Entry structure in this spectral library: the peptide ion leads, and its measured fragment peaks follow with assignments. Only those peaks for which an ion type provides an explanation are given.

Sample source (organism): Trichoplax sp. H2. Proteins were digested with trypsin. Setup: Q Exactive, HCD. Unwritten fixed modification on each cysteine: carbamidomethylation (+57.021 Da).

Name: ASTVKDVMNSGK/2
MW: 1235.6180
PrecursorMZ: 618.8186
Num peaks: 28
104.05 2 immonium M
129.10 100 y1-H2O
130.09 9 y1-NH3
131.08 3 a2
147.11 18 y1
159.08 4 b2
173.13 10 internal TV-CO
183.11 2 internal TV-H2O
186.12 2 y2-H2O
187.11 2 y2-NH3
201.12 2 internal TV
204.13 17 y2
242.11 42 b3-H2O
260.12 8 b3
291.17 17 y3
341.18 14 b4-H2O
388.18 3 y4-NH3
405.21 10 y4
439.72 11 y8 2+
489.26 3 y9 2+
536.25 7 y5
539.78 11 y10 2+
583.30 3 y11 2+
609.81 8 prec-H2O 2+
635.32 8 y6
750.34 29 y7
832.43 2 b8
878.44 29 y8
Posterior probability: 0.99

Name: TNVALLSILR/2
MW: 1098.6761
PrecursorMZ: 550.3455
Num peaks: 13
86.10 100 immonium L/I
87.06 7 immonium N
173.13 86 internal LS-CO
175.12 29 y1
201.12 10 internal LS
216.10 75 b2
297.16 9 b3-H2O
315.17 12 b3
488.31 11 y4
601.40 41 y5
714.49 31 y6
785.52 46 y7
884.59 13 y8
Posterior probability: 0.99

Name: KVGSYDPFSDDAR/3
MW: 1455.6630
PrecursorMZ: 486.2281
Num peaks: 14
70.07 100 immonium P
72.08 39 immonium V
84.08 37 immonium K-NH3
88.04 19 immonium D
120.08 76 immonium F
136.08 19 immonium Y
158.09 3 y1-NH3
175.12 21 y1
246.16 32 y2
361.18 5 y3
476.20 4 y4
563.24 19 y5
650.31 11 b6
710.30 3 y6
Posterior probability: 0.99

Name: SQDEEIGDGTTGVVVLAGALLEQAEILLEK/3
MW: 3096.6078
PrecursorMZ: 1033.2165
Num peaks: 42
213.16 7 internal VL
216.10 20 b2
227.18 9 internal LL
242.15 22 internal LAG
243.13 10 internal EI
258.14 25 y2-H2O
276.16 33 y2
313.19 12 internal LAGA
329.14 9 internal EQA
331.12 17 b3
374.12 21 internal DEE
389.24 53 y3
442.16 7 b4-H2O
460.17 16 b4
487.20 9 internal DEEI
502.32 63 y4
571.20 16 b5-H2O
589.21 38 b5
615.41 24 y5
684.28 9 b6-H2O
702.29 49 b6
744.45 20 y6
815.49 36 y7
874.34 14 b8
926.52 17 y8-NH3
943.55 35 y8
1054.58 10 y9-H2O
1072.59 100 y9
1172.47 7 b12-H2O
1185.67 83 y10
1190.47 12 b12
1271.54 12 b13-H2O
1289.55 31 b13
1298.76 37 y11
1369.79 18 y12
1388.62 34 b14
1426.82 69 y13
1469.68 10 b15-H2O
1470.67 7 b15-NH3
1487.69 23 b15
1497.85 32 y14
1610.94 14 y15
Posterior probability: 0.90

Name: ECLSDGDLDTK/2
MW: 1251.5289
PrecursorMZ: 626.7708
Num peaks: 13
102.05 24 a1
129.10 51 y1-H2O
133.04 11 immonium C(cam)
183.11 10 internal LS-H2O
201.12 14 internal LS
248.16 57 y2
272.07 100 b2-H2O
290.08 51 b2
363.19 17 y3
648.31 35 y6
763.34 24 y7
850.38 95 y8
963.46 45 y9
Posterior probability: 0.99

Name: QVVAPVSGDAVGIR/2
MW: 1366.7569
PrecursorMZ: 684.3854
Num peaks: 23
101.07 12 a1
169.13 16 internal PV-CO
175.12 8 y1
197.13 9 internal PV
199.14 2 internal VV
200.14 60 a2
210.12 26 b2-H2O
211.11 7 b2-NH3
228.13 45 b2
309.19 22 b3-H2O
310.18 33 b3-NH3
327.20 25 b3
380.23 20 b4-H2O
398.24 7 b4
485.77 22 y10 2+
515.33 17 y5
521.28 11 y11 2+
675.38 10 prec-H2O 2+
774.41 21 y8
873.48 6 y9
970.53 100 y10
1041.57 38 y11
1140.64 31 y12
Posterior probability: 0.99